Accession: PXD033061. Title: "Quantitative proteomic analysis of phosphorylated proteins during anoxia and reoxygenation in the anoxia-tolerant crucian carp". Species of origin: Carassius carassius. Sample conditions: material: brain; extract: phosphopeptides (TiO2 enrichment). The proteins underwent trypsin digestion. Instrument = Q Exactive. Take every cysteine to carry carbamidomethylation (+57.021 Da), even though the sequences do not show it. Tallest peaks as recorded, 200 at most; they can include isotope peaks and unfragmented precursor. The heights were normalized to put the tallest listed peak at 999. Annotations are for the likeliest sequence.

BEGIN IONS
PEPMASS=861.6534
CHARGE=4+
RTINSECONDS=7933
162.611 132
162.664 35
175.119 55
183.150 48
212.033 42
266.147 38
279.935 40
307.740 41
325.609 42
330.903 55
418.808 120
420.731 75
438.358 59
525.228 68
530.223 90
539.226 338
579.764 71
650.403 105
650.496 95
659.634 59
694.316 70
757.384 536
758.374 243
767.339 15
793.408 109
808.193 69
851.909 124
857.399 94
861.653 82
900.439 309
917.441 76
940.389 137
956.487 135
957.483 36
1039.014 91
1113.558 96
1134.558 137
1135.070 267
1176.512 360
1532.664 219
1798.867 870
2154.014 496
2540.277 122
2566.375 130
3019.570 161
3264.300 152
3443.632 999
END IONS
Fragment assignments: 175.119 y(1)+, 266.147 y(4)++, 530.223 b(9)-H2O++, 539.226 b(9)++, 579.764 b(10)-H2O++, 694.316 b(12)-NH3++, 757.384 y(6)+, 851.909 b(15)++, 857.399 precursor-NH3++++, 940.389 b(8)+, 956.487 y(16)++, 1134.558 y(19)++, 1135.070 y(19)++ 13C, 1176.512 b(10)+, 1532.664 b(13)+, 1798.867 y(15)+, 3443.632 precursor+
Matches:
* EGSTHNWQHVIDQIGMFCFTGLKPEQVER (very likely, 90%)
Molecular formula: C151H227N43O46S2; Calculated monoisotopic mass: 3442.6187 Da; Explained intensity: 59%; Backbone bonds with an ion: 9 of 28; Precursor neutral mass: 3442.584 Da; Order taken from the database: E1-Q8, I11-Q13, M16-K23, P24-E25, Q26-E28